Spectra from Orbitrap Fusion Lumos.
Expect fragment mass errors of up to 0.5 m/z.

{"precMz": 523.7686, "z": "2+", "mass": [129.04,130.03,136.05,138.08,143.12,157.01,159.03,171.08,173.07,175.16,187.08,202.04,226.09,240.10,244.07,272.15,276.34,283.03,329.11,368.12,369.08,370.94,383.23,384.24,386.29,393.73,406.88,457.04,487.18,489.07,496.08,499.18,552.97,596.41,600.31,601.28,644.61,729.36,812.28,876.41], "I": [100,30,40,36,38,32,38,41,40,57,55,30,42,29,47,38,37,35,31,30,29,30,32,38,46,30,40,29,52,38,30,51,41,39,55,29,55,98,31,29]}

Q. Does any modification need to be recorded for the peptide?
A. Yep: oxidation on M3.

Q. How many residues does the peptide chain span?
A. It has 9 residues.

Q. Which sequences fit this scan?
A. VAM[Oxidation]ETINPR
Match confidence: 0.99
Runners-up: none close

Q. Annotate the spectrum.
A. 729.36 is y6; 175.16 is y1; 600.31 is y5; 499.18 is y4; 386.29 is y3; 171.08 is b2; 143.12 is a2; 272.15 is y2; 601.28 is y5 isotope; 876.41 is y7

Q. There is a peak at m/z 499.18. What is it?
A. The peak at m/z 499.18 comes from y4, that is, the last 4 residues (INPR), charge 1+.

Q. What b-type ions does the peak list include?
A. b2.

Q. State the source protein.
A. Elongator complex protein 1 (Elp1, Q8VHU4), residues 824 to 832.

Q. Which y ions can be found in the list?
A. y1, y2, y3, y4, y5, y6 and y7.